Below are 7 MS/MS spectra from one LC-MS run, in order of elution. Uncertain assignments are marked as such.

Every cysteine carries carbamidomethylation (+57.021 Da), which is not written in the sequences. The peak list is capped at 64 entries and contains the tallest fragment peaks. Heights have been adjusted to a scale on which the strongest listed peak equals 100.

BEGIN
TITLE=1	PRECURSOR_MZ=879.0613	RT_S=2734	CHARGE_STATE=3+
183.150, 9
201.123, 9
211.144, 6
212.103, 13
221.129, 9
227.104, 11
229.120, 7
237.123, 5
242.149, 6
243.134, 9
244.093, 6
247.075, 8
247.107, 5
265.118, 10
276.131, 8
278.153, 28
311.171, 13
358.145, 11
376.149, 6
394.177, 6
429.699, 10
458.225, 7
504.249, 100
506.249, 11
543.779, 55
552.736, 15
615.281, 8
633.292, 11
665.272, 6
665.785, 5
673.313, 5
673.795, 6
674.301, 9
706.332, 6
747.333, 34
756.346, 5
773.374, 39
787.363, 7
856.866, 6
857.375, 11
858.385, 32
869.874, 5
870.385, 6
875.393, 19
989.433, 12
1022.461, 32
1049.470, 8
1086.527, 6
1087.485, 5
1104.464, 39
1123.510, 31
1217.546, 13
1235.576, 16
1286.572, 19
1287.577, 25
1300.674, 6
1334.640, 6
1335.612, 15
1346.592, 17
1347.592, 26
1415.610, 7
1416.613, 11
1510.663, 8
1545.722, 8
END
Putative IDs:
- KEAENTNAMDLEYTFQNEPEMK at M+3	99%
Bond coverage: 15 of 21
Precursor neutral mass: 2634.162 Da (M+3 peak)
Order not fixed by the main ion series: K1-E4, N5-T6, P19-E20, M21-K22
Explained peaks: internal-DL-CO at 201.12; internal-EP at 227.10; internal-DL at 229.12; internal-YT-CO at 237.12; internal-LE at 243.13; internal-EN at 244.09; internal-MD at 247.08; internal-YT-H2O at 247.11; internal-YT at 265.12; y2 at 278.15; b3-H2O at 311.17; internal-PEM at 358.15; b8^2 at 429.70; b4 at 458.23; y4 at 504.25; b10^2 at 552.74; y5-H2O at 615.28; y5 at 633.29; b6 at 673.31; b12^2 at 673.80; b12^2+i at 674.30; y6 at 747.33; y12-NH3^2 at 756.35; b7 at 787.36; y7-H2O at 857.38; y7-H2O+i at 858.39; b15-H2O^2 at 870.39; y7 at 875.39; b9 at 989.43; y8 at 1022.46; b10 at 1104.46; y9 at 1123.51; b11 at 1217.55; y10 at 1286.57; y10+i at 1287.58; b12 at 1346.59; b12+i at 1347.59; y11 at 1415.61; y11+i at 1416.61

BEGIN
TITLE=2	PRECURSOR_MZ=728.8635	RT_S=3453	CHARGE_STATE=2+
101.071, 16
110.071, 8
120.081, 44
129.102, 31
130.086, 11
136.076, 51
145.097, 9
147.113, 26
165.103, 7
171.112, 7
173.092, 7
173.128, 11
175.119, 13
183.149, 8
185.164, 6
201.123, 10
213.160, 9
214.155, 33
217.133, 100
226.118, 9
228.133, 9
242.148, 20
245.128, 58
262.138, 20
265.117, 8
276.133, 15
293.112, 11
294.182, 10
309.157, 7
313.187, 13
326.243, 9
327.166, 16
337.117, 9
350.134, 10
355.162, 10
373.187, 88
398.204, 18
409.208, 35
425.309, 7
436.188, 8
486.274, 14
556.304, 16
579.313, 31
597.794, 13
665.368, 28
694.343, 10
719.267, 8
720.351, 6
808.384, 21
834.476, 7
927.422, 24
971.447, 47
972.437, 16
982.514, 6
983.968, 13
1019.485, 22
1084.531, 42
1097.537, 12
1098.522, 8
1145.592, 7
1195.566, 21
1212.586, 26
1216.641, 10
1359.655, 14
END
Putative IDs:
- PFQLYNDGIFDK	90%
Bond coverage: 10 of 11
Precursor neutral mass: 1455.712 Da
Termini: one end was not made by the enzyme
Order not fixed by the main ion series: G8-I9
Explained peaks: Q immonium at 101.07; F immonium at 120.08; y1-H2O at 129.10; y1-NH3 at 130.09; Y immonium at 136.08; y1 at 147.11; internal-GI at 171.11; internal-QL-CO at 214.16; a2 at 217.13; internal-QL at 242.15; b2 at 245.13; y2 at 262.14; internal-FQ at 276.13; b3 at 373.19; y3 at 409.21; b4 at 486.27; y5 at 579.31; y10-H2O^2 at 597.79; y6 at 694.34; p-NH3^2 at 720.35; y7 at 808.38; y8 at 971.45; y9 at 1084.53; y10 at 1212.59; y11 at 1359.66

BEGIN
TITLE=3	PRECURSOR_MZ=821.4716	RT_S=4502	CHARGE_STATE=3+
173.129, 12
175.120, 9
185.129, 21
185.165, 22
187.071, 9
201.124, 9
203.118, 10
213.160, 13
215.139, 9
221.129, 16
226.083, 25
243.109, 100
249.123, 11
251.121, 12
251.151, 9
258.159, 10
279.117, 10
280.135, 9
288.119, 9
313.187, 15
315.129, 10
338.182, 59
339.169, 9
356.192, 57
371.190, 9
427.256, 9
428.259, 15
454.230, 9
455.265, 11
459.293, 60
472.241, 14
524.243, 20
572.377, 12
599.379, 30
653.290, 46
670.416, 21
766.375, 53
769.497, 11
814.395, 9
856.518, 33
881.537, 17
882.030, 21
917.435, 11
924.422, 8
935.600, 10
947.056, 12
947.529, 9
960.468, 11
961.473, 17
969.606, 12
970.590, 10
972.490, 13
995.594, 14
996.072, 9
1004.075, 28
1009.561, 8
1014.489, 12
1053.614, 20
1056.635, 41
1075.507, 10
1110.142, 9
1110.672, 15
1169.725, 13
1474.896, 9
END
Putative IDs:
- NQLVNMSTVLNQAIHIIIPSKK at M+1	90%
Bond coverage: 9 of 21
Precursor neutral mass: 2461.393 Da (M+1 peak)
Order not fixed by the main ion series: N1-Q2, S7-V9, L10-I14, H15-I17, P19-K22
Explained peaks: b2-NH3 at 226.08; b2 at 243.11; internal-QAI at 313.19; b3-H2O at 338.18; b3-NH3 at 339.17; b3 at 356.19; b4 at 455.27; y4 at 459.29; y5 at 572.38; y16^2 at 881.54; y8 at 935.60; y17^2 at 947.06; y18^2 at 1004.08; y19^2 at 1053.61; y20^2 at 1110.14; y13 at 1474.90

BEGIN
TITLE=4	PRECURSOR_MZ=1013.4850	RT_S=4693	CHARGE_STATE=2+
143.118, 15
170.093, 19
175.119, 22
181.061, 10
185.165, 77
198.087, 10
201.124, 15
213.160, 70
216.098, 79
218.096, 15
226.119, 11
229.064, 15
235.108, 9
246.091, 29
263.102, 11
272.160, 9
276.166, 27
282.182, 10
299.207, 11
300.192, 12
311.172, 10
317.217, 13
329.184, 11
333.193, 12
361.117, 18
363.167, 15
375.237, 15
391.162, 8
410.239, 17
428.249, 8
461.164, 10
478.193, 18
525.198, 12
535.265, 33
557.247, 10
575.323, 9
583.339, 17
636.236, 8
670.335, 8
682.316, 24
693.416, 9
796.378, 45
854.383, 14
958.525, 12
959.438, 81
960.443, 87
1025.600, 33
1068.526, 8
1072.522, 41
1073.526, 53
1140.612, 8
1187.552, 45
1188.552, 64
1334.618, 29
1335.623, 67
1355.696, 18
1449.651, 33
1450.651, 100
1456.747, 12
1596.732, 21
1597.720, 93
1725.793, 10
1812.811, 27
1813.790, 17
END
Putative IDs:
- VLSQFDFDIYNFCVTR at M+2	99%
Bond coverage: 13 of 15
Precursor neutral mass: 2024.955 Da (M+2 peak)
Order not fixed by the main ion series: V1-L2, N11-F12
Explained peaks: y1 at 175.12; a2 at 185.17; b2 at 213.16; y2 at 276.17; b3-H2O at 282.18; b3 at 300.19; internal-LSQ-H2O at 311.17; internal-LSQ at 329.18; internal-SQF at 363.17; y3 at 375.24; internal-QFD at 391.16; b4-H2O at 410.24; b4 at 428.25; internal-SQFD at 478.19; internal-FDFD at 525.20; y4 at 535.27; b5 at 575.32; y6 at 796.38; y13-NH3^2 at 854.38; y7 at 959.44; y7+i at 960.44; y8 at 1072.52; y8+i at 1073.53; y9 at 1187.55; y9+i at 1188.55; y10 at 1334.62; y10+i at 1335.62; y11 at 1449.65; y11+i at 1450.65; y12 at 1596.73

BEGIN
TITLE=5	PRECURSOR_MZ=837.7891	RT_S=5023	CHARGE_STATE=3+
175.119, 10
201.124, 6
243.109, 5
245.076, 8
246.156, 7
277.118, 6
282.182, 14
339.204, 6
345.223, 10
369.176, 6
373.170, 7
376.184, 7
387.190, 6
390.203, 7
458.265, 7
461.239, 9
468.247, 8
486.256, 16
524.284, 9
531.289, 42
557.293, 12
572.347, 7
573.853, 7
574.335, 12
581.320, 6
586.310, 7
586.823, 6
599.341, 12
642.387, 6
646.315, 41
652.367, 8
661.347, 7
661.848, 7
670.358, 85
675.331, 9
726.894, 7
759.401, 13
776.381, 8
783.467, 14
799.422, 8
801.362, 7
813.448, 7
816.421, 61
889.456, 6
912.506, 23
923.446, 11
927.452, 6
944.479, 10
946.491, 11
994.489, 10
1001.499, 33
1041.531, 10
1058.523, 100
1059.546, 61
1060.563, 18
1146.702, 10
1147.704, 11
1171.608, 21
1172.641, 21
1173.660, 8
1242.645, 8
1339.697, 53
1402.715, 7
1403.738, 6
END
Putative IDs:
- LGSEVLAIEFLPAIGGQGIDGEVAR	75%
Precursor neutral mass: 2510.345 Da
Explained peaks: y1 at 175.12; internal-GGQ at 243.11; y2 at 246.16; internal-EF at 277.12; internal-LPA at 282.18; internal-PAIG at 339.20; y3 at 345.22; b4-H2O at 369.18; internal-GSEV at 373.17; b4 at 387.19; internal-IEF at 390.20; internal-AIEF at 461.24; b5-H2O at 468.25; b5 at 486.26; internal-PAIGGQ at 524.28; y5 at 531.29; y12^2 at 586.31; b6 at 599.34; y6 at 646.32; b7-H2O at 652.37; y14-H2O^2 at 661.35; y14-H2O^2+i at 661.85; y14^2 at 670.36; y15^2 at 726.89; y7 at 759.40; b8 at 783.47; y8 at 816.42; b9 at 912.51; y9-NH3 at 927.45; y9 at 944.48; y10 at 1001.50; y11 at 1058.52; y12 at 1171.61; y13 at 1242.65; y14 at 1339.70

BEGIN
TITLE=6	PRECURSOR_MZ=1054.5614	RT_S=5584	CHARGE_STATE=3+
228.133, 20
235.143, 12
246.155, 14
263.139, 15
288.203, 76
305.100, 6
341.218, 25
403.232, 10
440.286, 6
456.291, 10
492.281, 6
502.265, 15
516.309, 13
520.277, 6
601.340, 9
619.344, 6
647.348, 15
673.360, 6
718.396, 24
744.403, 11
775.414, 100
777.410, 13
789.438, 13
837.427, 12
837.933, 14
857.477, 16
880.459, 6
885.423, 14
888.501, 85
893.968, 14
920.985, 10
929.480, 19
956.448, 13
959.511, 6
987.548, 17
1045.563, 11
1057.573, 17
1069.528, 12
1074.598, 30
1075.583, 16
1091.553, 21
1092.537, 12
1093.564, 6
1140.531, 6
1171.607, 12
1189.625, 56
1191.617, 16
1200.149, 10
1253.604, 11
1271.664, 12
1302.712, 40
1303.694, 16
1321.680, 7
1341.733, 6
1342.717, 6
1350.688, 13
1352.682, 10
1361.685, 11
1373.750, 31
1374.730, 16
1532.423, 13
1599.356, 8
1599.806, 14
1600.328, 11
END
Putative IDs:
- YVGSIVGLIGKDPMEN[+0.9840]LAIDSVLGAMLDIR at M+1	70%
- YVGSIVGLIGKDPMENLAIDSVLGAMLDIR at M+2	20%
Precursor neutral mass: 3160.662 Da (M+1 peak)
Explained peaks for the leading candidate: a2 at 235.14; b2 at 263.14; y2 at 288.20; internal-GLIG at 341.22; y3 at 403.23; a5 at 492.28; b5-H2O at 502.27; y4 at 516.31; b5 at 520.28; b6-H2O at 601.34; b6 at 619.34; y5 at 647.35; y6 at 718.40; y7 at 775.41; b16^2 at 837.93; y8 at 888.50; b18-H2O^2 at 920.99; y10-NH3 at 1057.57; y10 at 1074.60; y11-H2O at 1171.61; y11 at 1189.63; y24^2 at 1271.66; y12 at 1302.71; y13 at 1373.75

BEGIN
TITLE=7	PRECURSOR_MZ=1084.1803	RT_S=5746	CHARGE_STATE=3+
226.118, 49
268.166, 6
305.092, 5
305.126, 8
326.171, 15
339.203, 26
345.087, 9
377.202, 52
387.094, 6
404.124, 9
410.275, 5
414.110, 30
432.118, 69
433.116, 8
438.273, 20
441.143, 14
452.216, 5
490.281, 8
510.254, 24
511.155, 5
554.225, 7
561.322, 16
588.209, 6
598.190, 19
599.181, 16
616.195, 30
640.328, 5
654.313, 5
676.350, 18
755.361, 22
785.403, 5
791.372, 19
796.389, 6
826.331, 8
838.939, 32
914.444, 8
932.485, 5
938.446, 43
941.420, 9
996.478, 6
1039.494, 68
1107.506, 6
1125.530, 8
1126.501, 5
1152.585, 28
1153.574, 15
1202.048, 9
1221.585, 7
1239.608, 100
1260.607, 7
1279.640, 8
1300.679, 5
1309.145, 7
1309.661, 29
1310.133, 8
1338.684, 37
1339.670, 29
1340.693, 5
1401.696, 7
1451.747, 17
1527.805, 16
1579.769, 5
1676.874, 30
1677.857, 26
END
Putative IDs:
- CSNSPSPLDGSLGDWPQLVSLTFDDAITEK at M+1	55%
- CSN[+0.9840]SPSPLDGSLGDWPQLVSLTFDDAITEK	35%
Precursor neutral mass: 3249.519 Da (M+1 peak)
Explained peaks for the leading candidate: internal-PQ at 226.12; internal-PLD at 326.17; internal-PQL at 339.20; b3-NH3 at 345.09; y3 at 377.20; b4-NH3 at 432.12; internal-PQLV at 438.27; y4 at 490.28; internal-PSPLD at 510.25; y5 at 561.32; b6-NH3 at 616.20; y6 at 676.35; y7 at 791.37; b8-NH3 at 826.33; y15^2 at 838.94; y8 at 938.45; y9 at 1039.49; y10 at 1152.59; y11-H2O at 1221.59; y11 at 1239.61; y23^2 at 1260.61; y24^2 at 1309.15; y12 at 1338.68; y13 at 1451.75; y15 at 1676.87

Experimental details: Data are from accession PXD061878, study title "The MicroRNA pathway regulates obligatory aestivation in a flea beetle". In terms of species, the sample is from Psylliodes chrysocephalus. The study asks whether the microRNA pathway regulates obligatory summer dormancy (aestivation) in the cabbage stem flea beetle. Female adults fed dsRNA against Dicer-1 and Drosha, or control dsRNA against GFP, were sampled before aestivation (5 days) and during aestivation (15 days), with controls also at 30 days. Whole-body proteomes were compared by label-free quantification. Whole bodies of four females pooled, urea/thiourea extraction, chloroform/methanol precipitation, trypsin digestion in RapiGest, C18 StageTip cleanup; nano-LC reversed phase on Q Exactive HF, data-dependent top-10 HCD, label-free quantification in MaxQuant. Recorded for this sample: material: whole body, adult females (pool of 4). Peptides were generated by digestion with trypsin. How were the ions fragmented? By HCD.